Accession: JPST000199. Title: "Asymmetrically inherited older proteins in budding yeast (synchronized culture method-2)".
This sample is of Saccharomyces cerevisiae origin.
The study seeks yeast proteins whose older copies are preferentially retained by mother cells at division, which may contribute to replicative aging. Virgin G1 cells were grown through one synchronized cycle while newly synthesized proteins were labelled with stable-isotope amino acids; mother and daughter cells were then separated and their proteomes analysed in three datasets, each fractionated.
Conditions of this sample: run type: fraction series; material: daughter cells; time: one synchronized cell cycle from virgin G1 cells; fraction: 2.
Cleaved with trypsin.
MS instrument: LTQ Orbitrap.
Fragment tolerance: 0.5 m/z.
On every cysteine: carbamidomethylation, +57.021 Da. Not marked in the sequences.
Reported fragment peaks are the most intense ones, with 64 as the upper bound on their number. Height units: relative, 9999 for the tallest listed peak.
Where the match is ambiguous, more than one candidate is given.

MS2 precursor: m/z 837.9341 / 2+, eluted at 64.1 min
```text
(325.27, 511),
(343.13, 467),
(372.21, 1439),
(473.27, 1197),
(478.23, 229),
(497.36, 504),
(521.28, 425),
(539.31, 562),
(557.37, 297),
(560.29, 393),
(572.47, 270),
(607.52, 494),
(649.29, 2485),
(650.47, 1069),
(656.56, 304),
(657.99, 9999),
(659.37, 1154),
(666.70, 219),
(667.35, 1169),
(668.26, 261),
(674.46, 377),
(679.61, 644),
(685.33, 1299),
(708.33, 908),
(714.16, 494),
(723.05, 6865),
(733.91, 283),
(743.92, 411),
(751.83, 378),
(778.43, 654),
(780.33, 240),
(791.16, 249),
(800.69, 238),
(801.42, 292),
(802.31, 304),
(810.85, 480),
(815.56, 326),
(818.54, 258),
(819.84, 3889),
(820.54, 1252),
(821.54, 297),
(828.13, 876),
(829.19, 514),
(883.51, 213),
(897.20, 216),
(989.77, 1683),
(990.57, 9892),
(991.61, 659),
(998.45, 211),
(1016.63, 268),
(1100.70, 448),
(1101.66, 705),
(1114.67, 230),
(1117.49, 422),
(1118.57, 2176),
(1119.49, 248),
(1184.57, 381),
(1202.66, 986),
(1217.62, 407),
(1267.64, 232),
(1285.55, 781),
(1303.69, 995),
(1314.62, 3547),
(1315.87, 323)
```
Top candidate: GDSTPVQPDLSVTPQK[Label:13C(6)]
Match confidence: good
Competing matches: none
Modified residues: a heavy SILAC label on K16 | Molecular formula: C65[13C]6H117N19O27 | Monoisotopic mass: 1673.8568 Da | Share of listed intensity explained: 46% | Backbone bonds with an ion: 7 of 15 | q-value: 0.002 | Precursor neutral mass: 1673.854 Da
Interpreted peaks:
ion	m/z
y12^2	657.99
y9	990.57
y12	1314.62
y10	1118.57
b7	685.33
b7-H2O	667.35
y13^2	708.33
y9+i	991.61
y7	778.43
b6-H2O	539.31
b4-H2O	343.13
y11	1217.62
y14^2	751.83
y10+i	1119.49